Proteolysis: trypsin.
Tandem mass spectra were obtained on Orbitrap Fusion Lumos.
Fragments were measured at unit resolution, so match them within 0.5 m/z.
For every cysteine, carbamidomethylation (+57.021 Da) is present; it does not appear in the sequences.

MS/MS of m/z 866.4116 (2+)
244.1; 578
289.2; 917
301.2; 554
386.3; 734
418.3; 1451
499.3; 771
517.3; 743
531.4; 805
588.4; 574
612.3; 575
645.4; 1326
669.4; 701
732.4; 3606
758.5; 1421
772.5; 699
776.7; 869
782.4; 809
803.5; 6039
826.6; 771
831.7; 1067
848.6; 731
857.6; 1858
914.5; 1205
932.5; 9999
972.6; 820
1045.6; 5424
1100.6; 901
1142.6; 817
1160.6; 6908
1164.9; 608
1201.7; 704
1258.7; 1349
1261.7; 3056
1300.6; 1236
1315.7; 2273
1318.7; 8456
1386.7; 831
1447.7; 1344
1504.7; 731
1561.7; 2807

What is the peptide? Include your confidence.
GIGGEGTDIEASNIENR (confident, 99%)

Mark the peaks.
mz,ion
289.2,y2
386.3,a5
418.3,y3
531.4,y4
645.4,y5
669.4,b8-18
732.4,y6
782.4,b9-18
803.5,y7
857.6,prec-18^2
914.5,y8-18
932.5,y8
972.6,a11
1045.6,y9
1142.6,y10-18
1160.6,y10
1201.7,b13
1261.7,y11
1300.6,y12-18
1318.7,y12
1447.7,y13
1504.7,y14
1561.7,y15